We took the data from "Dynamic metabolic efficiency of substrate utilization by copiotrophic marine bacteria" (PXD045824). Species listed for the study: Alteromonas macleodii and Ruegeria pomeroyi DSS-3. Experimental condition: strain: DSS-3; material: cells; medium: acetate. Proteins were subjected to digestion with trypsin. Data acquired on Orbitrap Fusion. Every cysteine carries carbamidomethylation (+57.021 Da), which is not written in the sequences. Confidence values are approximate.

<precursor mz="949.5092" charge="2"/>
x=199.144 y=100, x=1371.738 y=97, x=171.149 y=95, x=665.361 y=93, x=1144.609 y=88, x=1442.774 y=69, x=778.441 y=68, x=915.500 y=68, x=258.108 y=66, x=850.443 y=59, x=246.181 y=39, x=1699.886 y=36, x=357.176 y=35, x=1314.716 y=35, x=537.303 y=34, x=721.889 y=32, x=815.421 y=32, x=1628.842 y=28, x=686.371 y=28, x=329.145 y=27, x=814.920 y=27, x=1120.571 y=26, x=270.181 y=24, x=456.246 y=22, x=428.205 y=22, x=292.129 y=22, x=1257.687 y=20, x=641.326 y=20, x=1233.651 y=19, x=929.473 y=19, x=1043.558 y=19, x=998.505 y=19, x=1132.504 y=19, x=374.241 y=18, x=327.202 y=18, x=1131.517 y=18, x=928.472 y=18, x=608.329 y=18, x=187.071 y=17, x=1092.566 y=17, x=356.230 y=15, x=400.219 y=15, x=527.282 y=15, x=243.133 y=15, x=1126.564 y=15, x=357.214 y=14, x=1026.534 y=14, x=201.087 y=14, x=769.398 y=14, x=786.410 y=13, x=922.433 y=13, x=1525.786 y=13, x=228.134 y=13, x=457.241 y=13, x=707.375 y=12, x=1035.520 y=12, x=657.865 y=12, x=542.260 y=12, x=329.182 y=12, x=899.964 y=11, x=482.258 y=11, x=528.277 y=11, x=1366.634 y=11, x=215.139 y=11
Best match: VVAGEAGGITQHIGAYQVK, 99%
PTMs: none
Molecular formula: C84H136N24O26
Calculated monoisotopic mass: 1897.0058 Da
Matched intensity: 84%
Protein: Translation initiation factor IF-2 (infB, Q5LWL4)
Protein's organism: Ruegeria pomeroyi
Annotation: 171.149 -> a2 | 187.071 -> int(GE) | 199.144 -> b2 | 201.087 -> int(EA) | 215.139 -> int(IT) | 228.134 -> int(QV) | 246.181 -> y2 | 258.108 -> int(AGE) | 270.181 -> b3 | 292.129 -> int(YQ) | 327.202 -> b4 | 329.145 -> int(AGEA) | 329.182 -> int(GGIT) | 356.230 -> y3-H2O | 357.176 -> int(VAGE) | 357.214 -> y3-NH3 | 374.241 -> y3 | 400.219 -> int(GITQ) | 456.246 -> b5 | 527.282 -> b6 | 537.303 -> y4 | 641.326 -> b8 | 657.865 -> y12²⁺ | 665.361 -> y6 | 686.371 -> y13²⁺ | 721.889 -> y14²⁺ | 778.441 -> y7 | 786.410 -> y15²⁺ | 814.920 -> y16²⁺ | 815.421 -> y16²⁺ iso1 | 850.443 -> y17²⁺ | 899.964 -> y18²⁺ | 915.500 -> y8 | 1026.534 -> y9-NH3 | 1043.558 -> y9 | 1120.571 -> b12 | 1144.609 -> y10 | 1233.651 -> b13 | 1257.687 -> y11 | 1314.716 -> y12 | 1371.738 -> y13 | 1442.774 -> y14 | 1628.842 -> y16 | 1699.886 -> y17